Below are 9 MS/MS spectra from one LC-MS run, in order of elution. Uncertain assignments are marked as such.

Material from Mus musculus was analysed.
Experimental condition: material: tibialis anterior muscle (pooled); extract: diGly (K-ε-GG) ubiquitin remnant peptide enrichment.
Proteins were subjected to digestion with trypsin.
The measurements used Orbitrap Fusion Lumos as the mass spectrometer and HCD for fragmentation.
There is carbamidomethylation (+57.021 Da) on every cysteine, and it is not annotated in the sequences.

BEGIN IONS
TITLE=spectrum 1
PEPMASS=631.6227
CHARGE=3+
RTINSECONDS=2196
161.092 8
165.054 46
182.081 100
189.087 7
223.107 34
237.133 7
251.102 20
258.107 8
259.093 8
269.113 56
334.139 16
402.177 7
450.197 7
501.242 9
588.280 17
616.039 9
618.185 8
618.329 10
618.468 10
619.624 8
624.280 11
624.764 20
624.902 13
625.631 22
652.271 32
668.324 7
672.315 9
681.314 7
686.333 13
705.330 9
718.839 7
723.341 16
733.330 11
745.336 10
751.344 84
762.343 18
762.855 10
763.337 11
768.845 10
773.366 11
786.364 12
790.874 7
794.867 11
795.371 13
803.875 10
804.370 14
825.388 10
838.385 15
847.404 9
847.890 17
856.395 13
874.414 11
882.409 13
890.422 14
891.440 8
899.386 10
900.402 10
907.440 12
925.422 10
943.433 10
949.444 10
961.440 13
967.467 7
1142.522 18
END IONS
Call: YSTYHVPTKEETSTSY, probability 99%
Mass error: -0.7 ppm | Matched intensity: 54% | Cleavages seen: 7 of 15
Peak annotations: 182.081 [y(1)]; 751.344 [b(6)]; 269.113 [y(2)]; 223.107 [a(2)]; 652.271 [b(5)]; 251.102 [b(2)]; 1142.522 [y(10)]; 847.890 [b(15)-NH3++]; 723.341 [a(6)]; 334.139 [b(3)-H2O]; 804.370 [b(14)-NH3++]; 686.333 [int(PTKEET)]; 856.395 [b(15)++]; 624.280 [a(5)]; 733.330 [b(6)-H2O]; 803.875 [b(14)-H2O++]; 949.444 [b(8)]; 762.855 [y(13)-NH3++]; 501.242 [int(TYHV)]; 161.092 [int(ST-CO)]; 259.093 [int(EE)]; 189.087 [int(ST)]; 681.314 [y(12)-NH3++]; 237.133 [int(HV)]; 402.177 [int(TYH)]; 718.839 [b(12)++]

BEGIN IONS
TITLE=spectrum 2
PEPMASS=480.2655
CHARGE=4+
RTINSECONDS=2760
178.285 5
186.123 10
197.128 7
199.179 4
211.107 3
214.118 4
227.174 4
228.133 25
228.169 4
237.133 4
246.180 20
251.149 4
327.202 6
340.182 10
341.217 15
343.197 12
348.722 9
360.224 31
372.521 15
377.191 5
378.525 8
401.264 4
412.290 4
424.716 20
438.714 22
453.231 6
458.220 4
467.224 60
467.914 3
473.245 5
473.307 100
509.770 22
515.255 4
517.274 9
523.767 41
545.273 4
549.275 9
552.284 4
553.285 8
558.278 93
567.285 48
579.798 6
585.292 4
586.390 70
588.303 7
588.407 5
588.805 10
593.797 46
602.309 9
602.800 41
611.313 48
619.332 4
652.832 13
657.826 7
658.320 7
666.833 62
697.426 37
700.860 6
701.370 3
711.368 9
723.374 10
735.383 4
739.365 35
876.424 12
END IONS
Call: LRNW(+31.99)HHGLSAQILNVK, probability 80%
Peak annotations: 473.307 [y(4)]; 558.278 [b(9)-H2O++]; 586.390 [y(5)]; 666.833 [b(11)++]; 467.224 [b(7)++]; 567.285 [b(9)++]; 593.797 [b(10)-H2O++]; 602.800 [b(10)++]; 523.767 [b(8)++]; 697.426 [y(6)-NH3]; 739.365 [b(5)]; 360.224 [y(3)]; 228.133 [int(LN)]; 438.714 [b(6)++]; 246.180 [y(2)]; 341.217 [int(ILN)]; 876.424 [b(6)]; 343.197 [y(3)-NH3]; 723.374 [b(12)++]; 186.123 [int(NV-CO)]; 602.309 [b(4)]; 711.368 [a(5)]; 378.525 [b(9)+++]; 657.826 [b(11)-H2O++]; 658.320 [b(11)-NH3++]; 327.202 [int(LNV)]; 199.179 [int(IL-CO)]; 214.118 [int(NV)]; 458.220 [b(7)-H2O++]; 227.174 [int(IL)]; 228.169 [y(2)-H2O]; 515.255 [b(8)-NH3++]

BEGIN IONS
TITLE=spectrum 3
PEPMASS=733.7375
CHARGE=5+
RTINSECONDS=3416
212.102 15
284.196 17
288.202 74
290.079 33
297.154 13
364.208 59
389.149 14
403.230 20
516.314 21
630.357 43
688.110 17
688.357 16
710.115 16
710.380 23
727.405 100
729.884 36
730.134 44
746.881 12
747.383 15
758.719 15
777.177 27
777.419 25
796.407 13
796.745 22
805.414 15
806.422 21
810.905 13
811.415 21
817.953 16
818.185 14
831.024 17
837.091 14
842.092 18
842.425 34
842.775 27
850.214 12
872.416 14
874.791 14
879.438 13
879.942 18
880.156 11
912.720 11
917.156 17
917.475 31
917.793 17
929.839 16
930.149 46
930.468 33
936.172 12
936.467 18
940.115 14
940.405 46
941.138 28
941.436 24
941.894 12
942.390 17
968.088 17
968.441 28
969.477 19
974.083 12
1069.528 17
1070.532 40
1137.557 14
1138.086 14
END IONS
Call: CEVTYKDKFDSCSFDLEVHESTGTTPNIDIR with an M+1 precursor, probability 90%
Matched intensity: 31% | Cleavages seen: 8 of 30
Peak annotations: 727.405 [y(6)]; 288.202 [y(2)]; 364.208 [y(6)++]; 730.134 [prec-NH3^5]; 630.357 [y(5)]; 290.079 [b(2)]; 710.380 [y(6)-NH3]; 516.314 [y(4)]; 403.230 [y(3)]; 942.390 [b(15)++ isotope]; 389.149 [b(3)]; 941.894 [b(15)++]

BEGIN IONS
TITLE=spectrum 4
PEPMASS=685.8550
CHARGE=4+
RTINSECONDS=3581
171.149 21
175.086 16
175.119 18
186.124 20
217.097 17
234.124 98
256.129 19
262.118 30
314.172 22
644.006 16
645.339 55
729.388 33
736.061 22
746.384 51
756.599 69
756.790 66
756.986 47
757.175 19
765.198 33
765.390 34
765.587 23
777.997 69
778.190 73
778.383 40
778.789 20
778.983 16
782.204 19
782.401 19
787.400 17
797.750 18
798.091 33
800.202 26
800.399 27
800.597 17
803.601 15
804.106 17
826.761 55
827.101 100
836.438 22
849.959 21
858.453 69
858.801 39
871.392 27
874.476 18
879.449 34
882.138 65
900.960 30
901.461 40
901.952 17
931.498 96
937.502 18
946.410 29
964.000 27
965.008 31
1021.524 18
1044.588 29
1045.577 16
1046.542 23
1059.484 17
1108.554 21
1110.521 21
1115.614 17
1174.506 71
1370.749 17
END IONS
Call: NFSSVLYKEDVSPGTAIGKTPEMLR with an M+1 precursor, probability 99%
Matched intensity: 40% | Cleavages seen: 15 of 24
Peak annotations: 827.101 [y(23)+++ isotope]; 234.124 [a(2)]; 931.498 [y(8)]; 826.761 [y(23)+++]; 645.339 [y(5)]; 746.384 [y(6)]; 901.461 [y(17)++ isotope]; 729.388 [y(14)++]; 798.091 [y(22)+++ isotope]; 965.008 [y(18)++]; 900.960 [y(17)++]; 262.118 [b(2)]; 1044.588 [y(9)]; 1046.542 [y(19)++]; 314.172 [y(5)-H2O++]; 836.438 [y(16)++]; 256.129 [int(PGT)]; 797.750 [y(22)+++]; 175.119 [y(1)]; 874.476 [y(7)]; 1370.749 [y(13)]; 1115.614 [y(10)]

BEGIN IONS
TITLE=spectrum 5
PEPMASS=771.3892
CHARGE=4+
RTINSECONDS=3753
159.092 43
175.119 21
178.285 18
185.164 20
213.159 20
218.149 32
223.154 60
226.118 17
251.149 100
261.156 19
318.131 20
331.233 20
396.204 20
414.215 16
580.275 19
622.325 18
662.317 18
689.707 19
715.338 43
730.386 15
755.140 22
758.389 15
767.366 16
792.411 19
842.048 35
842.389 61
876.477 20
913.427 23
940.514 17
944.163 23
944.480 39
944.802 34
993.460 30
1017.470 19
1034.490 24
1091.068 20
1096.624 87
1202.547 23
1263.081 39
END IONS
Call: HLYTEAWDADKASIHVM(+15.99)PDTPEILLAK with an M+2 precursor, probability 80% or HLYTEAW(+15.99)DADKASIHVMPDTPEILLAK with an M+2 precursor, probability 5%
The site of the modification is ambiguous.
Peak annotations for the leading candidate: 251.149 [b(2)]; 1096.624 [y(10)]; 842.389 [b(22)+++ isotope]; 223.154 [a(2)]; 159.092 [Imm-W]; 715.338 [b(6)]; 842.048 [b(22)+++]; 218.149 [y(2)]; 331.233 [y(3)]; 396.204 [b(3)-H2O]; 580.275 [b(15)+++]; 622.325 [y(11)++]; 662.317 [b(17)+++]; 414.215 [b(3)]

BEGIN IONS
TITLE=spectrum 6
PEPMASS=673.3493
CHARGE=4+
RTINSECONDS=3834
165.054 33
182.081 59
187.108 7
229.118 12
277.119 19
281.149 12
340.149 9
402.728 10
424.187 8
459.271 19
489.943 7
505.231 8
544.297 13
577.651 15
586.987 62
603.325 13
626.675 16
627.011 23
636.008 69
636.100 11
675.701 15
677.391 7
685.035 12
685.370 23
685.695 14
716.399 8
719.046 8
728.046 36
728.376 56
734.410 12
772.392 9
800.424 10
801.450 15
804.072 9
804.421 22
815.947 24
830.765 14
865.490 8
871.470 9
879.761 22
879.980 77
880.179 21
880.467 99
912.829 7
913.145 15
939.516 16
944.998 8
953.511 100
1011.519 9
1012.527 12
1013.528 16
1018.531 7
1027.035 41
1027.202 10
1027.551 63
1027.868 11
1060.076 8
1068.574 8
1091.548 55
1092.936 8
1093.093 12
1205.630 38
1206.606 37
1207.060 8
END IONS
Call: SKRPPTHITVVHNYQFFELDVY, probability 99%
Mass error: +1.0 ppm | Matched intensity: 56% | Cleavages seen: 11 of 21
Peak annotations: 953.511 [b(16)++]; 879.980 [b(15)++]; 636.008 [b(16)+++]; 586.987 [b(15)+++]; 182.081 [y(1)]; 728.376 [b(18)+++ isotope]; 1091.548 [b(18)++]; 1027.035 [b(17)++]; 1205.630 [b(20)++]; 728.046 [b(18)+++]; 815.947 [b(14)++]; 685.370 [b(17)+++ isotope]; 459.271 [b(8)++]; 277.119 [int(FE)]; 544.297 [b(14)+++]; 734.410 [b(13)++]; 685.035 [b(17)+++]; 229.118 [int(LD)]; 281.149 [y(2)]; 402.728 [b(7)++]; 804.072 [b(20)+++]; 871.470 [b(15)-NH3++]; 505.231 [int(FELD)]; 944.998 [b(16)-NH3++]; 424.187 [int(FFE)]; 489.943 [b(13)+++]; 677.391 [b(12)++]; 1018.531 [b(17)-NH3++]

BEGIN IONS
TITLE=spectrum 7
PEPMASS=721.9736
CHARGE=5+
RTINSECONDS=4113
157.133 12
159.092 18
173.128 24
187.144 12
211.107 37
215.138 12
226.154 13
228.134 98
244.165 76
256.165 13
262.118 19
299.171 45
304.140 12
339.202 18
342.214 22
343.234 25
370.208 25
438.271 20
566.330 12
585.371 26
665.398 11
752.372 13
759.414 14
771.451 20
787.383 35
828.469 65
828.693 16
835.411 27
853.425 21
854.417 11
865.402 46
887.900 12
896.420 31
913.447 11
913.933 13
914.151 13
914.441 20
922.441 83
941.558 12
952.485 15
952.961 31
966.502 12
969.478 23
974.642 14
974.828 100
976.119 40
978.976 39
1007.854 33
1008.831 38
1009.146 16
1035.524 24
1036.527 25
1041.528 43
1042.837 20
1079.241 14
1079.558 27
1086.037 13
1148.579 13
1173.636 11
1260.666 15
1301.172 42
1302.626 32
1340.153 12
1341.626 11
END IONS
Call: VQAALTVPSHPYGITLLNCDGHSMTLGWK(+114.04)VPK with an M+1 precursor, probability 99%
Matched intensity: 64% | Cleavages seen: 22 of 31
Peak annotations: 974.828 [y(25)+++]; 228.134 [b(2)]; 922.441 [y(15)++]; 244.165 [y(2)]; 828.469 [y(6)]; 865.402 [y(14)++]; 299.171 [b(3)]; 1041.528 [y(27)+++]; 1301.172 [y(22)++]; 978.976 [y(16)++]; 211.107 [b(2)-NH3]; 1007.854 [y(26)+++]; 835.411 [y(21)+++]; 585.371 [y(4)]; 370.208 [b(4)]; 343.234 [y(3)]; 1035.524 [y(17)++]; 342.214 [a(4)]; 771.451 [y(5)]; 914.441 [y(15)-NH3++ isotope]; 159.092 [Imm-W]; 1260.666 [y(10)]; 759.414 [b(15)-H2O++]; 1086.037 [y(18)++]; 256.165 [int(AAL)]; 226.154 [y(2)-H2O]; 913.933 [y(15)-NH3++]; 941.558 [y(7)]; 187.144 [int(LT-CO)]; 215.138 [int(LT)]; 566.330 [b(6)-H2O]; 1173.636 [y(9)]; 665.398 [b(7)-H2O]; 913.447 [y(23)+++]

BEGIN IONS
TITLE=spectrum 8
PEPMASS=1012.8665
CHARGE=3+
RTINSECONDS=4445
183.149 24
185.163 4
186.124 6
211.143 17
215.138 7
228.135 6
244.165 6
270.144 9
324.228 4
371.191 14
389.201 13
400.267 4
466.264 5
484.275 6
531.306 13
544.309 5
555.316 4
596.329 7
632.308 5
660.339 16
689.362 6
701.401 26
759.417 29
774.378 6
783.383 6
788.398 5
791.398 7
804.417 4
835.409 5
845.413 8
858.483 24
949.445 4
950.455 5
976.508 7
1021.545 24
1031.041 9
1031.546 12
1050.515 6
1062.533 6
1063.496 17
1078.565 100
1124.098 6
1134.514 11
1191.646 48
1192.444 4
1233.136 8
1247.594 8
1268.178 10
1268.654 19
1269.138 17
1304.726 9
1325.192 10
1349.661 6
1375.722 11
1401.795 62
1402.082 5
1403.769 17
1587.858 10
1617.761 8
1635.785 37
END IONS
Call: SSITLAW(+31.99)GKPVYDGGAPIIGYVVEMRPK, probability 90%
Mass error: -0.4 ppm | Matched intensity: 70% | Cleavages seen: 14 of 27
Peak annotations: 1078.565 [y(9)]; 1401.795 [y(12)]; 1191.646 [y(10)]; 1635.785 [b(16)]; 759.417 [y(6)]; 701.401 [y(12)++]; 1021.545 [y(8)]; 858.483 [y(7)]; 183.149 [int(PI-CO)]; 211.143 [int(PI)]; 660.339 [y(5)]; 371.191 [b(4)-H2O]; 531.306 [y(4)]; 389.201 [b(4)]; 1031.546 [y(19)++ isotope]; 1304.726 [y(11)]; 270.144 [b(3)-H2O]; 1031.041 [y(19)++]; 1617.761 [b(16)-H2O]; 215.138 [int(IT)]; 976.508 [b(9)]; 596.329 [y(10)++]; 791.398 [b(7)]; 484.275 [b(5)-H2O]; 774.378 [b(15)-NH3++]; 244.165 [y(2)]; 186.124 [int(GK)]; 544.309 [int(PIIGY)]; 555.316 [b(6)-H2O]; 400.267 [y(3)]; 324.228 [int(PII)]

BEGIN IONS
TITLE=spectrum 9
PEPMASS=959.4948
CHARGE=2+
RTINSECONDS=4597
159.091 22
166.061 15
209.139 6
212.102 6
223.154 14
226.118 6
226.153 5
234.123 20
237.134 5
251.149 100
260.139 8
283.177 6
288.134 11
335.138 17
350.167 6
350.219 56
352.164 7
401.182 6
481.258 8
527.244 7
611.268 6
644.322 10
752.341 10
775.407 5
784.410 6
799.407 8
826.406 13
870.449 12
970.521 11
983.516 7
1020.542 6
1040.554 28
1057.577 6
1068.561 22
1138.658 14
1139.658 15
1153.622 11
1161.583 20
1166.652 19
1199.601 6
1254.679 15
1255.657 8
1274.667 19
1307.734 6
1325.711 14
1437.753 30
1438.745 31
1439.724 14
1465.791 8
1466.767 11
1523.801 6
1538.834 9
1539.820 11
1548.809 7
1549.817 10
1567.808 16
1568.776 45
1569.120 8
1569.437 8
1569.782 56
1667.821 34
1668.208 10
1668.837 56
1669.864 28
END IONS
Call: LHVMYIGRPVPAMTWF, probability 99%
Mass error: -2.2 ppm | Matched intensity: 63% | Cleavages seen: 9 of 15
Peak annotations: 251.149 [b(2)]; 1569.782 [y(13) isotope]; 350.219 [b(3)]; 1668.837 [y(14) isotope]; 1568.776 [y(13)]; 1667.821 [y(14)]; 1438.745 [y(12) isotope]; 1437.753 [y(12)]; 159.091 [Imm-W]; 1161.583 [y(10)]; 1166.652 [b(10)]; 1274.667 [y(11)]; 1139.658 [a(10) isotope]; 1138.658 [a(10)]; 223.154 [a(2)]; 970.521 [b(8)]; 288.134 [int(TW)]; 644.322 [b(5)]; 1549.817 [b(14)-NH3]; 752.341 [y(6)]; 481.258 [b(4)]; 260.139 [int(TW-CO)]; 1465.791 [b(13)]; 1548.809 [b(14)-H2O]; 352.164 [y(2)]; 401.182 [int(PAMT)]; 209.139 [int(HV-CO)]; 775.407 [b(14)-NH3++]; 237.134 [int(HV)]